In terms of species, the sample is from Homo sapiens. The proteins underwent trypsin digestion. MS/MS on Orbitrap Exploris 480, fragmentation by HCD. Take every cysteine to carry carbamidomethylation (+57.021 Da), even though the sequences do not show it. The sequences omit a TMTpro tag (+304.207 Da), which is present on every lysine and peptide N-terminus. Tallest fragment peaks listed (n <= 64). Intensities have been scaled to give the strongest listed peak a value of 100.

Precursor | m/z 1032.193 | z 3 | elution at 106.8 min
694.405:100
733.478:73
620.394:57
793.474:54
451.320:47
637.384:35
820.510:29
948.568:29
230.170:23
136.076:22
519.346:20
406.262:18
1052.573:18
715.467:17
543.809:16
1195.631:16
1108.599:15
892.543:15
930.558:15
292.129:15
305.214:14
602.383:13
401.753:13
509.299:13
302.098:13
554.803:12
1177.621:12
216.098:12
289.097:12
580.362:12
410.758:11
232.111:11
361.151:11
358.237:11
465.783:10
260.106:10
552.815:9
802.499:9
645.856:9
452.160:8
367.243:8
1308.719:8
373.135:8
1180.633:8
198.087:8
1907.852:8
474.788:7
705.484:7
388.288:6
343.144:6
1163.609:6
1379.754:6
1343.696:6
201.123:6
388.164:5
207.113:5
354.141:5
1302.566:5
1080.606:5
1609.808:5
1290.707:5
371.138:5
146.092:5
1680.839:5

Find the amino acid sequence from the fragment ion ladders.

The precursor has m/z 1032.193 and charge 3+, which gives a neutral mass of 3093.557 Da.

y-ion ladder, read starting at the C-terminus, from H2O plus a proton (19.018):
y1 451.320: +432.302 = K(+304.21)
y2 580.362: +129.042 = E
y3 637.384: +57.022 = G
y4 694.405: +57.021 = G
y5 793.474: +99.069 = V
y6 892.543: +99.069 = V
y7 1052.573: +160.030 = C(+57.02)
y8 1180.633: +128.060 = Q
y9 1343.696: +163.063 = Y
From the last y ion to the whole peptide (MH+): 1750.87 = an unresolved gap

In the b series, reading runs from the N-terminus and begins at a proton (1.007):
b1 406.262: +405.255 = T with the terminal +304.21
b2 519.346: +113.084 = L/I
b3 620.394: +101.048 = T
b4 733.478: +113.084 = L/I
b5 820.510: +87.032 = S
b6 948.568: +128.058 = Q
b7 1108.599: +160.031 = C(+57.02)
b8 1195.631: +87.032 = S
b9 1308.719: +113.088 = L/I
b10 1379.754: +71.035 = A
b12 1609.808: +230.054 = a gap consistent with D + D
b13 1680.839: +71.031 = A

Between the cleavages of b 1680.839 and y 1343.696, by the precursor mass: 71.04 = A

Partial sequence: TLTLSQCSLA<gap 230.054>AAYQCVVGGEK. Any L could be I.

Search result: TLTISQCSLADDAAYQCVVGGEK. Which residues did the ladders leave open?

DD accounts for the 230.054 gap (calc. 230.054).
The whole peptide comes to 3093.561 Da, against 3093.557 measured.

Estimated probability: 99%
Explained peaks:
mz,ion
136.076,immonium Y
198.087,internal-SQ-H2O
201.123,internal-IS
216.098,internal-SQ
232.111,internal-CV-CO
260.106,internal-CV
289.097,internal-QC
292.129,internal-YQ
302.098,internal-ADD
305.214,cleaved tag
343.144,internal-CSL-H2O
361.151,internal-CSL
373.135,internal-ADDA
388.164,internal-QCV
406.262,b1
451.320,y1
452.160,internal-YQC
519.346,b2
580.362,y2
602.383,b3-H2O
620.394,b3
637.384,y3
694.405,y4
705.484,a4
715.467,b4-H2O
733.478,b4
793.474,y5
802.499,b5-H2O
820.510,b5
892.543,y6
930.558,b6-H2O
948.568,b6
1052.573,y7
1080.606,a7
1108.599,b7
1163.609,y8-NH3
1177.621,b8-H2O
1180.633,y8
1195.631,b8
1290.707,b9-H2O
1308.719,b9
1343.696,y9
1379.754,b10
1609.808,b12
1680.839,b13